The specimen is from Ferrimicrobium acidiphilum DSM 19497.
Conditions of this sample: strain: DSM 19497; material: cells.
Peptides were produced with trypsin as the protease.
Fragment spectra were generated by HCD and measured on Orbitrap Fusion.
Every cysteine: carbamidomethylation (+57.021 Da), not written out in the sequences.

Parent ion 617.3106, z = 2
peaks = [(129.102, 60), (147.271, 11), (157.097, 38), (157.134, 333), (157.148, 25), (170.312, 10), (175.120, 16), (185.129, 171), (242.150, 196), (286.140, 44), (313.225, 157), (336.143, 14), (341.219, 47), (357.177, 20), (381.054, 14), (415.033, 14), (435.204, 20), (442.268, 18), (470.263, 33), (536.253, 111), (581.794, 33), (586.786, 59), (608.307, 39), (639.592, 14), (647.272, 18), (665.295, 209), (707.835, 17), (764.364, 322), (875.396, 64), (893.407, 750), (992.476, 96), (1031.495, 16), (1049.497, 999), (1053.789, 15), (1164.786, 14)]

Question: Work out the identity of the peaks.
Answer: 175.120 y1 +R; 435.204 y3 +ME; 536.253 y4 +T; 665.295 y5 +E; 764.364 y6 +V; 893.407 y7 +E; 992.476 y8 +V; 1049.497 y9 +G; 581.794 y10++ +I; 185.129 b2 +AI; 242.150 b3 +G; 341.219 b4 +V; 470.263 b5 +E; 875.396 y7-H2O; 1031.495 y9-H2O; 157.134 a2; 313.225 a4; 442.268 a5; 608.307 precursor-H2O++; 129.102 internal GV-CO; 157.097 internal GV; 286.140 internal GVE

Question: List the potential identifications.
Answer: AIGVEVETMER
Estimated probability: 99%

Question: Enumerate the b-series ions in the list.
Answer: b2, b3, b4 and b5.

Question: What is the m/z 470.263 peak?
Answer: The identity of the m/z 470.263 peak is b5: the first 5 residues (AIGVE), charge 1+.

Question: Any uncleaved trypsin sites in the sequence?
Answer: No.